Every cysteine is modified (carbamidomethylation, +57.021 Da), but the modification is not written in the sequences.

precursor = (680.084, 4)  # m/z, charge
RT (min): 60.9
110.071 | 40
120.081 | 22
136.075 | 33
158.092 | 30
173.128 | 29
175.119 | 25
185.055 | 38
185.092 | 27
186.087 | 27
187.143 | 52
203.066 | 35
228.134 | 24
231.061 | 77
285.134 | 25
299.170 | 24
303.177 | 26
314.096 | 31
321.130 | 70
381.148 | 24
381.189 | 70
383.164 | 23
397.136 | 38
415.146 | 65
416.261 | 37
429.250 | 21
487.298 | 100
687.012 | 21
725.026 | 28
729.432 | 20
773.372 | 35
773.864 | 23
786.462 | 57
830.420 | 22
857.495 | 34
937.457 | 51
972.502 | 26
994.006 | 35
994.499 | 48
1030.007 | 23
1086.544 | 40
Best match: DDTTLNALNTLHESGYDAGKALQ[+0.9840]RL, 35% or DDTTLNALN[+0.9840]TLHESGYDAGKALQRL, 25%
Precursor neutral mass: 2716.307 Da
Ions assigned (best match):
110.071 | 40 <imm. H>
120.081 | 22 <n/a>
136.075 | 33 <imm. Y>
158.092 | 30 <n/a>
173.128 | 29 <n/a>
175.119 | 25 <n/a>
185.055 | 38 <n/a>
185.092 | 27 <n/a>
186.087 | 27 <n/a>
187.143 | 52 <n/a>
203.066 | 35 <a2>
228.134 | 24 <n/a>
231.061 | 77 <b2>
285.134 | 25 <n/a>
299.170 | 24 <int(LNA)>
303.177 | 26 <n/a>
314.096 | 31 <b3-H2O>
321.130 | 70 <n/a>
381.148 | 24 <n/a>
381.189 | 70 <n/a>
383.164 | 23 <n/a>
397.136 | 38 <n/a>
415.146 | 65 <b4-H2O>
416.261 | 37 <n/a>
429.250 | 21 <n/a>
487.298 | 100 <n/a>
687.012 | 21 <n/a>
725.026 | 28 <n/a>
729.432 | 20 <n/a>
773.372 | 35 <y14^2+>
773.864 | 23 <n/a>
786.462 | 57 <y7>
830.420 | 22 <n/a>
857.495 | 34 <y8>
937.457 | 51 <y17^2+>
972.502 | 26 <n/a>
994.006 | 35 <y18^2+>
994.499 | 48 <n/a>
1030.007 | 23 <n/a>
1086.544 | 40 <y20^2+>

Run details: The sample analysed here came from Homo sapiens. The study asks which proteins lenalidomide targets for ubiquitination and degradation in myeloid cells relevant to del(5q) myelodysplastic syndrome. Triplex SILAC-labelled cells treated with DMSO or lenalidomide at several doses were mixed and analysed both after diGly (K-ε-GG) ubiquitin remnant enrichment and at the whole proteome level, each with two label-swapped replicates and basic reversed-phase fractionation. The sample: extract: diGly (K-epsilon-GG) ubiquitin remnant enrichment; method: triplex SILAC (light/medium/heavy), basic reversed-phase fractionation, Q Exactive; silac mix: light lenalidomide 1 uM, medium lenalidomide 0.1 uM, heavy DMSO; fraction: 4. MS2 fragmentation method: HCD.